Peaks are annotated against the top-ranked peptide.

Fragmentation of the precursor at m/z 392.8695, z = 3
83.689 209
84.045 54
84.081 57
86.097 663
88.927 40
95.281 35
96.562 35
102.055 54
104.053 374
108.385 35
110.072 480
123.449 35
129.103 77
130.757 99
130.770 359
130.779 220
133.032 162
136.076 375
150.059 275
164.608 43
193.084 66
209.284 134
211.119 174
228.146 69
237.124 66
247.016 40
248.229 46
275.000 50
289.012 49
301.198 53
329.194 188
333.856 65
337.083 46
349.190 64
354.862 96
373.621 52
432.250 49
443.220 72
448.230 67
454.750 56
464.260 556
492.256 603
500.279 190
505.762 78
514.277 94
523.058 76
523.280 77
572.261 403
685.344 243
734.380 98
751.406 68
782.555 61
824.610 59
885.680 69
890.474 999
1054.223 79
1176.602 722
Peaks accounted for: y1 (150.059), y3 (443.220), y4 (572.261), y5 (685.344), b2 (228.146), b3 (329.194), b4 (492.256), b6 (734.380), b7 (890.474), b8++ (514.277), b2-NH3 (211.119), b8-NH3++ (505.762), a3 (301.198), a4 (464.260), parent (1176.602), imm. E-H2O (84.045), imm. L/I (86.097), imm. E (102.055), imm. M (104.053), imm. H (110.072), imm. Y (136.076)
Potential peptides:
1. ARTYLERHM	confident
Mods: none | Chemical formula: C50H81N17O14S | Mass error: -0.2 ppm | Cleavages seen: 7 of 8

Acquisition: The sample under study is from Homo sapiens. Sample conditions: material: ovarian tumor tissue; clinical group: high-grade serous ovarian carcinoma; extract: MHC class I immunoprecipitated peptides (W6/32). Proteolytic digestion was not part of the sample preparation. Analysis was carried out on Q Exactive HF.